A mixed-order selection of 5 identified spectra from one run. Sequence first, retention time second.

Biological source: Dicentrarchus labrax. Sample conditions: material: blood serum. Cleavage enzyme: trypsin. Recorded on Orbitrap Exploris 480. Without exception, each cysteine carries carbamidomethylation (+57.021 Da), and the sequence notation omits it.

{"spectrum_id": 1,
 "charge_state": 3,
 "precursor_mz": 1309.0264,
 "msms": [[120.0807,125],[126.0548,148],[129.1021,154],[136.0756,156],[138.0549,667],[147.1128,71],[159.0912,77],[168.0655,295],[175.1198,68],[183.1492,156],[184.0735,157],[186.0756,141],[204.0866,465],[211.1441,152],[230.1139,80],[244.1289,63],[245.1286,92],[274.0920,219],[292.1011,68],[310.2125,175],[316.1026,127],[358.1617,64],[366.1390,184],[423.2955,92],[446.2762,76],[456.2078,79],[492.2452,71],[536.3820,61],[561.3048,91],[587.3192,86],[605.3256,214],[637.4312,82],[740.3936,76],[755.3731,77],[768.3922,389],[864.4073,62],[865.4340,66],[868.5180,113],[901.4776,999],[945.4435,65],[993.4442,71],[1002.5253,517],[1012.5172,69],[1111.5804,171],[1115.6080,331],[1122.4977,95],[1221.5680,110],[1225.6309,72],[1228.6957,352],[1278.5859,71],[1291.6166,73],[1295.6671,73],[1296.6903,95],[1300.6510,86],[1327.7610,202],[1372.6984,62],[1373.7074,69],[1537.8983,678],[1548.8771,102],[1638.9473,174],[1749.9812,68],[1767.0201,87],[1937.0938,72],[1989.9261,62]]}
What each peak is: 147.1128 [y1] | 446.2762 [y3] | 561.3048 [y4] | 901.4776 [y8] | 1002.5253 [y9] | 1115.6080 [y10] | 1228.6957 [y11] | 1327.7610 [y12] | 1537.8983 [y14] | 1638.9473 [y15] | 1767.0201 [y16] | 1937.0938 [y18] | 492.2452 [b4] | 605.3256 [b5] | 768.3922 [b6] | 1012.5172 [b8] | 1111.5804 [b9] | 1225.6309 [b10] | 1372.6984 [b11] | 945.4435 [b15²⁺] | 129.1021 [y1-H2O] | 1749.9812 [y16-NH3] | 587.3192 [b5-H2O] | 740.3936 [a6] | 183.1492 [internal PI-CO] | 211.1441 [internal PI] | 230.1139 [internal QT] | 244.1289 [internal DK] | 245.1286 [internal PF] | 310.2125 [internal PIV] | 358.1617 [internal VEE] | 423.2955 [internal PIVL] | 456.2078 [internal PGSVD] | 536.3820 [internal PIVLL] | 637.4312 [internal PIVLLT] | 120.0807 [imm(F)] | 136.0756 [imm(Y)] | 159.0912 [imm(W)] | 1373.7074 [b11+i]
ID: FTDKIYPFVNFCVEEVGIQTPIVLLTPGSVDWIK
Probability correct: 99%
Recorded at 99.4 min

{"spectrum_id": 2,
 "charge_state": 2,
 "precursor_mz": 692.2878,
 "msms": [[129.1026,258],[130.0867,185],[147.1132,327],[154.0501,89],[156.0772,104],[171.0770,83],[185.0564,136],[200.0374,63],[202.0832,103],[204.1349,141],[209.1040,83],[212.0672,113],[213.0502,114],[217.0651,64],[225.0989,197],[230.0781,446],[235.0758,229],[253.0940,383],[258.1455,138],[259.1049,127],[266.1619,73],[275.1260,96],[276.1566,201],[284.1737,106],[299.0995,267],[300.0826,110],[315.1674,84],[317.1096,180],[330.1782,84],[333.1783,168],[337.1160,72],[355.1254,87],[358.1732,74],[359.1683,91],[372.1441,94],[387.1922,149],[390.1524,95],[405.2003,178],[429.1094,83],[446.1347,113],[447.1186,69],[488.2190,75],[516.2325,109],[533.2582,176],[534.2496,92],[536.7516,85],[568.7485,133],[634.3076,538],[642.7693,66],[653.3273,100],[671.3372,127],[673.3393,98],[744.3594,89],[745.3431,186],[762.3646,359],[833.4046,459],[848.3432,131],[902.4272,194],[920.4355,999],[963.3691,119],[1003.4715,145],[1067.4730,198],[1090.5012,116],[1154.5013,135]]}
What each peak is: 147.1132 [y1] | 276.1566 [y2] | 405.2003 [y3] | 533.2582 [y4] | 634.3076 [y5] | 762.3646 [y6] | 833.4046 [y7] | 920.4355 [y8] | 1067.4730 [y9] | 1154.5013 [y10] | 230.0781 [b2] | 317.1096 [b3] | 129.1026 [y1-H2O] | 130.0867 [y1-NH3] | 258.1455 [y2-H2O] | 387.1922 [y3-H2O] | 516.2325 [y4-NH3] | 744.3594 [y6-H2O] | 745.3431 [y6-NH3] | 902.4272 [y8-H2O] | 1003.4715 [y9-CH4SO] | 1090.5012 [y10-CH4SO] | 568.7485 [y10-H2O²⁺] | 212.0672 [b2-H2O] | 213.0502 [b2-NH3] | 299.0995 [b3-H2O] | 300.0826 [b3-NH3] | 446.1347 [b4-H2O] | 447.1186 [b4-NH3] | 202.0832 [a2] | 217.0651 [internal SM[Oxidation]-H2O] | 235.0758 [internal SM[Oxidation]] | 358.1732 [internal QTQ]
ID: DNSM[Oxidation]SAQTQEEK
Probability correct: 99%
Recorded at 12.7 min

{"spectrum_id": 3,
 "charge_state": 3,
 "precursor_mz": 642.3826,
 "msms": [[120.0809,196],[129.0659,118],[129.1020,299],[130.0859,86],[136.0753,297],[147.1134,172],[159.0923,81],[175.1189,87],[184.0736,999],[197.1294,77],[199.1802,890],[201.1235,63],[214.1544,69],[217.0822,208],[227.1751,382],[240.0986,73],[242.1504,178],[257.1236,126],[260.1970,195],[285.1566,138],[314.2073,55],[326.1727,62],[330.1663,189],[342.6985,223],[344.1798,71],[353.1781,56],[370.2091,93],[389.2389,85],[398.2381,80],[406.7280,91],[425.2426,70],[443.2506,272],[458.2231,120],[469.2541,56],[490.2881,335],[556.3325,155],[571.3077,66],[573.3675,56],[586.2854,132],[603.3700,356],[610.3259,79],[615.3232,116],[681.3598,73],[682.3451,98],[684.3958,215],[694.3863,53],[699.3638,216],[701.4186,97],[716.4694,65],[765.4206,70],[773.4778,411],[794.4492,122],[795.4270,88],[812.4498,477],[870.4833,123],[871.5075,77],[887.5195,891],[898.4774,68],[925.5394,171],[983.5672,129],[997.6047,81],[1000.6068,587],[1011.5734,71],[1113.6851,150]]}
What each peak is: 147.1134 [y1] | 260.1970 [y2] | 389.2389 [y3] | 490.2881 [y4] | 603.3700 [y5] | 773.4778 [y7] | 887.5195 [y8] | 1000.6068 [y9] | 1113.6851 [y10] | 227.1751 [b2] | 314.2073 [b3] | 443.2506 [b4] | 556.3325 [b5] | 684.3958 [b6] | 812.4498 [b7] | 925.5394 [b8] | 129.1020 [y1-H2O] | 130.0859 [y1-NH3] | 870.4833 [y8-NH3] | 983.5672 [y9-NH3] | 425.2426 [b4-H2O] | 794.4492 [b7-H2O] | 795.4270 [b7-NH3] | 199.1802 [a2] | 201.1235 [internal IS] | 214.1544 [internal IQ-CO] | 217.0822 [internal SE] | 242.1504 [internal IQ] | 257.1236 [internal QQ] | 285.1566 [internal ING] | 326.1727 [internal ITE-H2O] | 330.1663 [internal ISE] | 344.1798 [internal ITE] | 370.2091 [internal IQQ] | 398.2381 [internal IING] | 458.2231 [internal SEIQ]
ID: IISEIQQIINGLITELK
Probability correct: 99%
Recorded at 100.0 min

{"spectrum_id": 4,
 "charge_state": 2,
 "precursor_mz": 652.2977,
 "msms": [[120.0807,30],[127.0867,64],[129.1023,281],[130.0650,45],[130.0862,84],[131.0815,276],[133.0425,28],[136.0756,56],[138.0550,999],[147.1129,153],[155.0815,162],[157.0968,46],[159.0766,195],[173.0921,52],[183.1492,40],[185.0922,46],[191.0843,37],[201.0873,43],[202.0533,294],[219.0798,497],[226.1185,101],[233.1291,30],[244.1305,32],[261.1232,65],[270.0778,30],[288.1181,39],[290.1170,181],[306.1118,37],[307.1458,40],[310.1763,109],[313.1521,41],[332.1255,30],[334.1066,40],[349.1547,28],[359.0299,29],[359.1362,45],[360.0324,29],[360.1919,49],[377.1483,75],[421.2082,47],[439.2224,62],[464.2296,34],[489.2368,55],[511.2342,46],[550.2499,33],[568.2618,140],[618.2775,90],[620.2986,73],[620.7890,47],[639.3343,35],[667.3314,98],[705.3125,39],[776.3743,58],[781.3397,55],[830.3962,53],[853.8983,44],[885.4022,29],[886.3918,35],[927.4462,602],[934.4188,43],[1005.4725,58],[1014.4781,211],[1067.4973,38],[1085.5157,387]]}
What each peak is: 147.1129 [y1] | 310.1763 [y2] | 439.2224 [y3] | 568.2618 [y4] | 667.3314 [y5] | 830.3962 [y6] | 927.4462 [y7] | 464.2296 [y7²⁺] | 1014.4781 [y8] | 1085.5157 [y9] | 219.0798 [b2] | 290.1170 [b3] | 377.1483 [b4] | 129.1023 [y1-H2O] | 130.0862 [y1-NH3] | 421.2082 [y3-H2O] | 550.2499 [y4-H2O] | 1067.4973 [y9-H2O] | 155.0815 [b2-CH4SO] | 226.1185 [b3-CH4SO] | 313.1521 [b4-CH4SO] | 359.1362 [b4-H2O] | 191.0843 [a2] | 349.1547 [a4] | 620.2986 [parent-CH4SO²⁺] | 131.0815 [internal AS-CO] | 157.0968 [internal SP-CO] | 159.0766 [internal AS] | 185.0922 [internal SP] | 233.1291 [internal PY-CO] | 261.1232 [internal PY] | 306.1118 [internal M[Oxidation]AS] | 360.1919 [internal PYV] | 489.2368 [internal PYVE] | 618.2775 [internal PYVEE] | 781.3397 [internal PYVEEY] | 136.0756 [imm(Y)]
ID: AM[Oxidation]ASPYVEEYK
Probability correct: 99%
Recorded at 32.6 min

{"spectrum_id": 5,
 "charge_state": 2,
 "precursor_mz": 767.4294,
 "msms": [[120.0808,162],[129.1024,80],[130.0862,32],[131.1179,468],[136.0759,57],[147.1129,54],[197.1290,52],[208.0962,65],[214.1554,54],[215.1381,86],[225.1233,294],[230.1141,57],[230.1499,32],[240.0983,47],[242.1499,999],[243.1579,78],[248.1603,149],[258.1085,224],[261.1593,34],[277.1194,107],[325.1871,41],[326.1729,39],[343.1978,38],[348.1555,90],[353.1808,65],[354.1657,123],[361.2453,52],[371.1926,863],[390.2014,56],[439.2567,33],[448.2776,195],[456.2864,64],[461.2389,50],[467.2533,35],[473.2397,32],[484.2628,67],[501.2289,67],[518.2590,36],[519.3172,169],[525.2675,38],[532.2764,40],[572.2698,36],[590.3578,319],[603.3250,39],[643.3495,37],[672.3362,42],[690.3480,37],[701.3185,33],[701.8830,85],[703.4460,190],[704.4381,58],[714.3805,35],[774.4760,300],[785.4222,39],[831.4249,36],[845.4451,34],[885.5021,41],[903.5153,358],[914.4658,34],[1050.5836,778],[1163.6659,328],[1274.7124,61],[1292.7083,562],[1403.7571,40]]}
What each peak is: 147.1129 [y1] | 248.1603 [y2] | 361.2453 [y3] | 448.2776 [y4] | 519.3172 [y5] | 774.4760 [y8] | 903.5153 [y9] | 1050.5836 [y10] | 1163.6659 [y11] | 1292.7083 [y12] | 242.1499 [b2] | 371.1926 [b3] | 831.4249 [b7] | 129.1024 [y1-H2O] | 130.0862 [y1-NH3] | 230.1499 [y2-H2O] | 885.5021 [y9-H2O] | 701.8830 [y13-H2O²⁺] | 225.1233 [b2-NH3] | 353.1808 [b3-H2O] | 354.1657 [b3-NH3] | 467.2533 [b4-NH3] | 214.1554 [a2] | 343.1978 [a3] | 197.1290 [internal IT-H2O] | 215.1381 [internal IT] | 230.1141 [internal AAS] | 240.0983 [internal QE-H2O] | 258.1085 [internal QE] | 261.1593 [internal IF] | 277.1194 [internal FE] | 348.1555 [internal FEA] | 390.2014 [internal EIF] | 461.2389 [internal IFEA] | 518.2590 [internal QEIF] | 120.0808 [imm(F)]
ID: LQEIFEAIAASITK
Probability correct: 99%
Recorded at 98.9 min